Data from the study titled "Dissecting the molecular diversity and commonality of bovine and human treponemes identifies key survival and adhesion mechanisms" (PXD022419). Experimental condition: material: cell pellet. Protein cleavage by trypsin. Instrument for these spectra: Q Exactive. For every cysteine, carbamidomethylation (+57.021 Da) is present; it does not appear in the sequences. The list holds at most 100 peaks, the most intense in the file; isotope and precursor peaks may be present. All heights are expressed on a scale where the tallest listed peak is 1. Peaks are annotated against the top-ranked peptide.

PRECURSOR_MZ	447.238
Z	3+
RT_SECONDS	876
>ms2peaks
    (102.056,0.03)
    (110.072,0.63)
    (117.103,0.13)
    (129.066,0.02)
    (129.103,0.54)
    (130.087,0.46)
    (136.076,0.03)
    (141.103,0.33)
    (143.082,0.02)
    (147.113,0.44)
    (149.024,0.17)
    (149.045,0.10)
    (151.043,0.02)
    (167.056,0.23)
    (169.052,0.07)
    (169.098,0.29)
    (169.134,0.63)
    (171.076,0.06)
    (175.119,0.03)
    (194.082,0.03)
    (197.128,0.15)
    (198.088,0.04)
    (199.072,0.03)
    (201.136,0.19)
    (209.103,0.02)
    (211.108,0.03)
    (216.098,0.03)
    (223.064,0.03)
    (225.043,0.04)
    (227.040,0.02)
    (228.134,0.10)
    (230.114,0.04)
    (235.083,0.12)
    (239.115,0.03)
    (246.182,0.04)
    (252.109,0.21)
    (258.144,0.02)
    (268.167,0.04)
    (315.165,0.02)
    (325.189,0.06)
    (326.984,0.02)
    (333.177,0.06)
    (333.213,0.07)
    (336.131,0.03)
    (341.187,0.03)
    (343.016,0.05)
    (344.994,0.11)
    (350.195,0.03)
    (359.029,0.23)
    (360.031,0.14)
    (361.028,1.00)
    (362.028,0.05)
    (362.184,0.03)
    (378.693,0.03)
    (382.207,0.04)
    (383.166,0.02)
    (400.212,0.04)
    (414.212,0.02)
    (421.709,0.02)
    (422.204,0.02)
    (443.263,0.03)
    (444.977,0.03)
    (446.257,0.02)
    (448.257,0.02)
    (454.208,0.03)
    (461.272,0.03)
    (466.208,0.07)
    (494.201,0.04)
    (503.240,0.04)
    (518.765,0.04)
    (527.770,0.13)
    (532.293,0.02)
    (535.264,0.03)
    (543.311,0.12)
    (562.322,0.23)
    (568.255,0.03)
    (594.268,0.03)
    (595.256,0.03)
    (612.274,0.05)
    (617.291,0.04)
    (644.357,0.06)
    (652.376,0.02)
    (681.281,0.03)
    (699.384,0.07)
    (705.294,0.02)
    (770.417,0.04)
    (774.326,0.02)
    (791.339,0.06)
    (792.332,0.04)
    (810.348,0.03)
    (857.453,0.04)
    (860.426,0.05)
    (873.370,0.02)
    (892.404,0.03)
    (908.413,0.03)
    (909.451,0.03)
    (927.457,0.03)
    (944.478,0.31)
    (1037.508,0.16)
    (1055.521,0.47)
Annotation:
mz,ion
147.113,y1
246.182,y2
333.213,y3
461.272,y4
562.322,y5
699.384,y6
350.195,y6++
770.417,y7
857.453,y8
944.478,y9
169.098,b2
268.167,b3
129.103,y1-H2O
130.087,y1-NH3
443.263,y4-H2O
341.187,y6-H2O++
927.457,y9-NH3
1055.521,y10-NH3
527.770,y10-H2O++
141.103,a2
315.165,int VQS
325.189,int PVQ
383.166,int SSAH
454.208,int HTQS
110.072,imm(H)
Assignment: APVQSSAHTQSVK
Certainty: 0.99
Chemical formula: C56H94N18O20 | Intensity explained: 43% | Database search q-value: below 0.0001